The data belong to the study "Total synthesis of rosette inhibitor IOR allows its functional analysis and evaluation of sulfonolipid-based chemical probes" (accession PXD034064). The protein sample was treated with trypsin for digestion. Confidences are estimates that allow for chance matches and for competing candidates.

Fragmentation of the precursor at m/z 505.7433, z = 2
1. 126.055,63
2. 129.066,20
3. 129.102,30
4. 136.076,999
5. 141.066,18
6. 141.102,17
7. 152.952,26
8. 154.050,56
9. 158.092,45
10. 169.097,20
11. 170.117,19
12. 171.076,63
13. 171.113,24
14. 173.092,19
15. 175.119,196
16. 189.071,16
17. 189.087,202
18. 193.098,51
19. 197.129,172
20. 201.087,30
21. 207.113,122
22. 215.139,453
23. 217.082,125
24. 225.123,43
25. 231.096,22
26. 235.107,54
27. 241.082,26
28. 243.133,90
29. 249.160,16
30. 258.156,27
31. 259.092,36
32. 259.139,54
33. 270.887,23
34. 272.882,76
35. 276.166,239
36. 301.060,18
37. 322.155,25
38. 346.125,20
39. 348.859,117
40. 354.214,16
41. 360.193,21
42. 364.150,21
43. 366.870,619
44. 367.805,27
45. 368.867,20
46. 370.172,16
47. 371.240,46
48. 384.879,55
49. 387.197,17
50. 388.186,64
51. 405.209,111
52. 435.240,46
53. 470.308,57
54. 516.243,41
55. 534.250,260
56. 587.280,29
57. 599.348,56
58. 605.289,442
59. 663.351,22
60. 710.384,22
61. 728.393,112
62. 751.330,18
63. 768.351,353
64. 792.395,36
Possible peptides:
1. ELYAEETR	99%
Monoisotopic mass: 1009.4716 Da
Precursor error: +0.4 ppm
Explained intensity: 61%
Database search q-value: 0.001
Measured neutral mass: 1009.472 Da
Peak identities:
136.076,imm. Y
158.092,y1-NH3
173.092,int(AE-CO)
175.119,y1
201.087,int(AE)
207.113,int(YA-CO)
215.139,a2
225.123,b2-H2O
231.096,int(ET)
235.107,int(YA)
241.082,int(EE-H2O)
243.133,b2
258.156,y2-H2O
259.092,int(EE)
259.139,y2-NH3
276.166,y2
364.150,int(YAE)
387.197,y3-H2O
388.186,b3-H2O
405.209,y3
516.243,y4-H2O
534.250,y4
587.280,y5-H2O
605.289,y5
751.330,y6-NH3
768.351,y6